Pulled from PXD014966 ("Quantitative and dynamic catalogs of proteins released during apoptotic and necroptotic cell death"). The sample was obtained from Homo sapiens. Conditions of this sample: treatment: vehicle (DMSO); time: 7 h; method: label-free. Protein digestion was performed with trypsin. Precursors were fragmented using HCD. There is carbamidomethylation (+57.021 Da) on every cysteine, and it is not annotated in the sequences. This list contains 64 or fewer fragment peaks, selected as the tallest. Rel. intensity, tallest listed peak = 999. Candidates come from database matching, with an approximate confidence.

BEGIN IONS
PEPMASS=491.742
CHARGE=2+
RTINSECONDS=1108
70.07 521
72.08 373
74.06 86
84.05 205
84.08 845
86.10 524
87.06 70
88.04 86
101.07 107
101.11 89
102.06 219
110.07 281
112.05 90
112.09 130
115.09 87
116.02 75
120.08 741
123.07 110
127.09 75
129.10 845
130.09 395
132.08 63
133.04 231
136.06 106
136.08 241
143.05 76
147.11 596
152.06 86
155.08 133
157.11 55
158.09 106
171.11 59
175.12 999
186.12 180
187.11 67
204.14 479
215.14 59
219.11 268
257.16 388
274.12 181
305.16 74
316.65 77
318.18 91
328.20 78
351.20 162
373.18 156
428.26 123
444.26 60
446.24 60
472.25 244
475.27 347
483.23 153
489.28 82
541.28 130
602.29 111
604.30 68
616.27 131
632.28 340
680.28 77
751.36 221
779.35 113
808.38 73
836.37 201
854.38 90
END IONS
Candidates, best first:
1. RSEVCFGK (near certain, 98%)
PTMs: only the fixed ones
Theoretical neutral mass: 981.4702 Da
Explained intensity: 52%
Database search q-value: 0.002
Source protein: Guanine nucleotide-binding protein-like 3 (GNL3, Q9BVP2)
Species: Homo sapiens
Cleavage: one end was not made by the enzyme
Residues the ladder does not order: R1-E3
What each peak is: 72.08 (imm. V), 84.05 (imm. E-18), 84.08 (imm. K-17), 101.11 (imm. K), 102.06 (imm. E), 112.09 (imm. R-17), 120.08 (imm. F), 129.10 (y1-18), 130.09 (y1-17), 133.04 (imm. C(cam)), 147.11 (y1), 186.12 (y2-18), 187.11 (y2-17), 204.14 (y2), 316.65 (b5(2+)), 351.20 (y3), 373.18 (b3), 472.25 (b4), 483.23 (precursor-17(2+)), 632.28 (b5), 751.36 (a6), 779.35 (b6), 808.38 (a7), 836.37 (b7)